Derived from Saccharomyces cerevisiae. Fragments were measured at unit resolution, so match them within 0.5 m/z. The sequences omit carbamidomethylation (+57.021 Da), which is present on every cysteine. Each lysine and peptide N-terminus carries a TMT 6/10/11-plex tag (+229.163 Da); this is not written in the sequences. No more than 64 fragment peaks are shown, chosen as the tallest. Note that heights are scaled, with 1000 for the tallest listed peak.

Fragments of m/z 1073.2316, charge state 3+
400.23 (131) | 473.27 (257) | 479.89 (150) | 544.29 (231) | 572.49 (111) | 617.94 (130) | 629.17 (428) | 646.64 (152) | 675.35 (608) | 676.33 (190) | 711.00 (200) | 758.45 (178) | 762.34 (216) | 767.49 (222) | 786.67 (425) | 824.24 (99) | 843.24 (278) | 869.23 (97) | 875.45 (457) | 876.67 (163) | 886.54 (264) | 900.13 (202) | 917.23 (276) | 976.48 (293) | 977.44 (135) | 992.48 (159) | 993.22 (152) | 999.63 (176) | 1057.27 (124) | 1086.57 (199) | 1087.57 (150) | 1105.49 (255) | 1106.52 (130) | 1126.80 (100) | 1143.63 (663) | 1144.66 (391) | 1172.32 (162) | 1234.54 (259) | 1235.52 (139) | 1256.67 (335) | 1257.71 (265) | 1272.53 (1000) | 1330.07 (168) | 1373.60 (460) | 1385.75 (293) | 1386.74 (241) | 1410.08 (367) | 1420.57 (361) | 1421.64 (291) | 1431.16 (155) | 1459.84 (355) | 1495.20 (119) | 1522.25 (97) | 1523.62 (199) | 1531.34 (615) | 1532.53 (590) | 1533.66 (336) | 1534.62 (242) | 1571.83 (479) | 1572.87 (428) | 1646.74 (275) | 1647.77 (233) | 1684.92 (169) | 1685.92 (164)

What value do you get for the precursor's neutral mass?
Neutral mass: 3216.673 Da; formula: (m/z − 1.00728) × 3.

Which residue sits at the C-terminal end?
That is lysine (K).

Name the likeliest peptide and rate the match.
  AVCDSLTEEGEIIWELGSLQERPK (near certain, 99%)

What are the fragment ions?
400.23 = b2 | 473.27 = y2 | 572.49 = y8++ | 617.94 = b9++ | 675.35 = b4 | 676.33 = b4 M+1 | 758.45 = y4 | 762.34 = b5 | 767.49 = b12++ | 786.67 = y11++ | 824.24 = b13++ | 843.24 = y12++ | 875.45 = b6 | 886.54 = y5 | 917.23 = b14++ | 976.48 = b7 | 977.44 = b7 M+1 | 992.48 = y15++ | 999.63 = y6 | 1057.27 = y16++ | 1086.57 = y7 | 1087.57 = y7 M+1 | 1105.49 = b8 | 1106.52 = b8 M+1 | 1143.63 = y8 | 1144.66 = y8 M+1 | 1172.32 = y18++ | 1234.54 = b9 | 1235.52 = b9 M+1 | 1256.67 = y9 | 1257.71 = y9 M+1 | 1272.53 = y20++ | 1330.07 = y21++ | 1373.60 = b22++ | 1385.75 = y10 | 1386.74 = y10 M+1 | 1410.08 = y22++ | 1420.57 = b11 | 1571.83 = y11 | 1572.87 = y11 M+1 | 1646.74 = b13 | 1647.77 = b13 M+1 | 1684.92 = y12 | 1685.92 = y12 M+1